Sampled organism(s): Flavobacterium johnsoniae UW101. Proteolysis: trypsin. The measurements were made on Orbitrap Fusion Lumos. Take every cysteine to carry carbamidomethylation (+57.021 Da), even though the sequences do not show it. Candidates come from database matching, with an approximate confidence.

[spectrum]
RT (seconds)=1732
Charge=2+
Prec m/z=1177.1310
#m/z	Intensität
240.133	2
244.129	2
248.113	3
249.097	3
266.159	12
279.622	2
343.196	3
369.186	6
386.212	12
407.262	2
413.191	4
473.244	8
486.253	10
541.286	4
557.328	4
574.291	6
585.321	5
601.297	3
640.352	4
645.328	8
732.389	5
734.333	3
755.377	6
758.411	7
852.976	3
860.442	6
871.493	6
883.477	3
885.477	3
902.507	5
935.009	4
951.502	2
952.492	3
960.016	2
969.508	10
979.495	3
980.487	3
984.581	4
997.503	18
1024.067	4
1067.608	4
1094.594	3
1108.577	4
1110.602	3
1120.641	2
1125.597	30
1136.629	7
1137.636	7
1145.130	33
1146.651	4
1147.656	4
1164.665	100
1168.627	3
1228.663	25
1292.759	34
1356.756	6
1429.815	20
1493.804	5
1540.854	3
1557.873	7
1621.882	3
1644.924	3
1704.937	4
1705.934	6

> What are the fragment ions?
386.212 -> y4, 473.244 -> y5, 574.291 -> y6, 645.328 -> y7, 758.411 -> y8, 871.493 -> y9, 984.581 -> y10, 1228.663 -> y12, 1356.756 -> y13, 1493.804 -> y14, 1621.882 -> y15, 486.253 -> b4, 585.321 -> b5, 732.389 -> b6, 860.442 -> b7, 997.503 -> b8, 1125.597 -> b9, 369.186 -> y4-17, 1067.608 -> y11-64, 1164.665 -> y12-64, 1292.759 -> y13-64, 1429.815 -> y14-64, 1557.873 -> y15-64, 1704.937 -> y16-64, 979.495 -> b8-18, 1108.577 -> b9-17, 557.328 -> a5, 969.508 -> a8, 1145.130 -> p-64^2+, 1168.627 -> p-17^2+, 343.196 -> int(KDV), 413.191 -> int(FQH), 541.286 -> int(FQHK), 1705.934 -> y16-64 13C

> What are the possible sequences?
IEKDVFQHKPM[Oxidation]LLLATSPGGR - high